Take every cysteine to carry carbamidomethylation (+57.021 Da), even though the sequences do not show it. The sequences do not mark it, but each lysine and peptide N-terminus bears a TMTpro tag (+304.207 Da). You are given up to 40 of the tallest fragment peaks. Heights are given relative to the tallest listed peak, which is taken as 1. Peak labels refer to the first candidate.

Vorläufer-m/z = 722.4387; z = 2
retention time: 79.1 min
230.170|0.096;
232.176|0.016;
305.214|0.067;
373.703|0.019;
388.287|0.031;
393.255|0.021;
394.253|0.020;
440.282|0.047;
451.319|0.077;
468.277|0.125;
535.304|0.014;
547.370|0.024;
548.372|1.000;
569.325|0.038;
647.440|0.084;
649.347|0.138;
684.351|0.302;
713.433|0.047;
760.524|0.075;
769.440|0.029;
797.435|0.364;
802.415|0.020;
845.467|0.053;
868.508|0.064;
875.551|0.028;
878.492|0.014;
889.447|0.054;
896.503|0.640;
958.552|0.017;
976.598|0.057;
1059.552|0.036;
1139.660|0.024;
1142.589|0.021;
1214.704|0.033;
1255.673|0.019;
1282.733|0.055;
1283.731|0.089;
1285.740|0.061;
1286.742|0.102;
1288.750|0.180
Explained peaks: intact tag (305.214), a1 (440.282), y1 (451.319), b1 (468.277), y2 (548.372), b2 (569.325), y3 (647.440), b3 (684.351), precursor-H2O++ (713.433), y4 (760.524), a4 (769.440), b4 (797.435), a5 (868.508), y5 (875.551), b5-H2O (878.492), b5 (896.503), y6 (976.598)
Proposed peptide: YTDLVPK
How sure: 0.99
PTMs: only the fixed ones
Chemical formula: C55[13C]14H112N10[15N]4O18
Theoretical neutral mass: 1442.8630 Da
Precursor error: -0.1 ppm
Share of listed intensity explained: 73%
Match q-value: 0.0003
From protein: SNW domain-containing protein 1 (SNW1, Q13573)
Position in protein: 116-122
Observed mass: 1442.863 Da
Stretches of unproven order: none

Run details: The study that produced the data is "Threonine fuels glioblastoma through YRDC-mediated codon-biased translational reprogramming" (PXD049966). Organism: Homo sapiens. Enzyme used for proteolysis: trypsin. Recorded with HCD fragmentation (instrument: Orbitrap Fusion Lumos).